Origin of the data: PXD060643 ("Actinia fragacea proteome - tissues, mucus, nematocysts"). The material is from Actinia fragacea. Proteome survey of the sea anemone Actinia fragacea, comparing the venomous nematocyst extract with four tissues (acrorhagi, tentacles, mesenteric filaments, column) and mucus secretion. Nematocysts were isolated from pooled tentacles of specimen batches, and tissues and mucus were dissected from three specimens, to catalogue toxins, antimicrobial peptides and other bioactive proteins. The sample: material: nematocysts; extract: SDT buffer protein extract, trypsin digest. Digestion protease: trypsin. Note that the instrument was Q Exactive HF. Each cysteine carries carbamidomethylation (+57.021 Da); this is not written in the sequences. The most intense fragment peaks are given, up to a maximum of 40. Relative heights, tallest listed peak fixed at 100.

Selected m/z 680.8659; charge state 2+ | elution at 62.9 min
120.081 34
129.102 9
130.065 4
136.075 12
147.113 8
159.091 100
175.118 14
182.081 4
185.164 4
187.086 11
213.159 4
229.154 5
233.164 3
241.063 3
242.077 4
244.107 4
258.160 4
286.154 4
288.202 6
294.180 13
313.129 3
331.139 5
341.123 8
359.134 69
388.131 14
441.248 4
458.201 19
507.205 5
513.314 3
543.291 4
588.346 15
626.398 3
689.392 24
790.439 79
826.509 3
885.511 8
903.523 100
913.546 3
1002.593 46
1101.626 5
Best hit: DGWVLTTSNVIR, probability 99%
Formula: C60H97N17O19
Monoisotopic mass: 1359.7147 Da
Share of listed intensity explained: 77%
Protein match: Uncharacterized protein LOC116305623 (LOC116305623, A0A6P8IVU9)
Location: 93-104
Observed mass: 1359.717 Da
Assigned peaks: 903.523 y8, 159.091 imm(W), 790.439 y7, 359.134 b3, 1002.593 y9, 689.392 y6, 458.201 b4, 588.346 y5, 175.118 y1, 341.123 b3-H2O, 885.511 y8-H2O, 288.202 y2, 331.139 a3, 244.107 int GW, 258.160 int WV-CO, 185.164 int VL-CO, 213.159 int VL, 286.154 int WV